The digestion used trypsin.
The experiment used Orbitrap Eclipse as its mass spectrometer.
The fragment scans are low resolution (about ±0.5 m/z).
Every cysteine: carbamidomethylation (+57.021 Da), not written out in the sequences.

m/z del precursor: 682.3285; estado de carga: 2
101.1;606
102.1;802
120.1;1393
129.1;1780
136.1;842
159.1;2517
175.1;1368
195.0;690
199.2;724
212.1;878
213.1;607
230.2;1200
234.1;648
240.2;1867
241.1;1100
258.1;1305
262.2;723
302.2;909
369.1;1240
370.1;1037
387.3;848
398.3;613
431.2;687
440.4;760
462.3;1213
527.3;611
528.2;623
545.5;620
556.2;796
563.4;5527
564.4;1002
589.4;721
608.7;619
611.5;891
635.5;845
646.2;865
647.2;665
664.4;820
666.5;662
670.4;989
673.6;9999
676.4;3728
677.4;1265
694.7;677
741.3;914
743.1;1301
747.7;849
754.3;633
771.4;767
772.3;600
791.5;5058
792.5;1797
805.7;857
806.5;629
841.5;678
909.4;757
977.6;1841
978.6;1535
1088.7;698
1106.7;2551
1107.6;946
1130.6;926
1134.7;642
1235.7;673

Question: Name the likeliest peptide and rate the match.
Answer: {"QEEWDITSLSR": "high"}

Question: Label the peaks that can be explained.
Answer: 101.1 a1; 159.1 immonium W; 175.1 y1; 230.2 a2; 240.2 b2-H2O; 258.1 b2; 262.2 y2; 369.1 b3-H2O; 387.3 b3; 462.3 y4; 556.2 b4-NH3; 563.4 y5; 564.4 y5 iso1; 673.6 precursor-H2O^2+; 676.4 y6; 677.4 y6 iso1; 791.5 y7; 792.5 y7 iso1; 977.6 y8; 1088.7 y9-H2O; 1106.7 y9; 1107.6 y9 iso1; 1235.7 y10

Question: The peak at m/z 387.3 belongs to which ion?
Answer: Ion: b3. m/z: 387.3. Corresponds to the first 3 residues (QEE), charge 1+.

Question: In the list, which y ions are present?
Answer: y1, y2, y4, y5, y6, y7, y8, y9 and y10.